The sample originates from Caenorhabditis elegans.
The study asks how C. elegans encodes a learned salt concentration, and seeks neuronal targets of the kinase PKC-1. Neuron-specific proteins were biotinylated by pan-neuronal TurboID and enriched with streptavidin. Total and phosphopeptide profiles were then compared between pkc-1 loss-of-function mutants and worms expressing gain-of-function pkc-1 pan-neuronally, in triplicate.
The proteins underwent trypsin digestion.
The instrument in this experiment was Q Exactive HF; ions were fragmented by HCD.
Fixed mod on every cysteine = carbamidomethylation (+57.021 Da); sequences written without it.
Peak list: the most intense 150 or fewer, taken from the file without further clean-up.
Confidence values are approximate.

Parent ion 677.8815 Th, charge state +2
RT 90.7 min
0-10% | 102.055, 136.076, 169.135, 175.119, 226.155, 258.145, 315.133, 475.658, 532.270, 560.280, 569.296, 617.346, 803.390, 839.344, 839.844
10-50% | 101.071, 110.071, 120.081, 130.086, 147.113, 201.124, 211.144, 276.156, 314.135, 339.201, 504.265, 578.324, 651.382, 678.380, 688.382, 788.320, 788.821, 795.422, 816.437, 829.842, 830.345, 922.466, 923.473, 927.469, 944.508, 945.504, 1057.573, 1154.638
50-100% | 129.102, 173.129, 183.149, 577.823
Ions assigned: 147.113 y1 | 276.156 y2 | 504.265 y4 | 617.346 y5 | 688.382 y6 | 816.437 y7 | 944.508 y8 | 1057.573 y9 | 1154.638 y10 | 577.823 y10^2 | 201.124 b2 | 129.102 y1-18 | 130.086 y1-17 | 258.145 y2-18 | 927.469 y8-17 | 173.129 a2 | 183.149 int IP-28 | 211.144 int IP | 339.201 int PIQ | 651.382 int PIQQAI | 101.071 imm(Q) | 102.055 imm(E) | 578.324 y10^2 isotope | 945.504 y8 isotope
Peptide call: SIPIQQAIVEEK
ID confidence: 0.99
Elemental formula: C60H103N15O20 | Theoretical neutral mass: 1353.7504 Da | Mass error: -1.4 ppm | Bond coverage: 9 of 11 | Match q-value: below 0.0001 | From protein: Heat shock protein hsp-16.2 (hsp-16.2, P06582) | Location: 131-142 | Measured neutral mass: 1353.748 Da | Residues the ladder does not order: S1-I2, V9-E10